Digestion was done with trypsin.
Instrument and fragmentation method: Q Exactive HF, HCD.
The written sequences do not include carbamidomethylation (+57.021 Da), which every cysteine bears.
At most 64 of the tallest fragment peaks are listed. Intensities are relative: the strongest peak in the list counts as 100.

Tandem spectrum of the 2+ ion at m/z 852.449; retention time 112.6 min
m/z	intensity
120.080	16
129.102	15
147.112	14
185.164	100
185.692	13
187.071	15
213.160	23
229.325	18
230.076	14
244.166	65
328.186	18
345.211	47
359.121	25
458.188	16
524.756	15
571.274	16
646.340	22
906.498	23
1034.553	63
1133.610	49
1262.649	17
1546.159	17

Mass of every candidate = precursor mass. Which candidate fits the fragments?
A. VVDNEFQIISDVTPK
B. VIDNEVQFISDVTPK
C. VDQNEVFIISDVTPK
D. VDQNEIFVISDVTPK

Answer: B

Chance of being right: 99%
Matched peaks:
147.112 y1
244.166 y2
345.211 y3
646.340 y6
906.498 y8
1034.553 y9
1133.610 y10
1262.649 y11
213.160 b2
328.186 b3
571.274 b5
129.102 y1-H2O
185.164 a2
230.076 int DN
359.121 int DNE
458.188 int DNEV
120.080 immonium F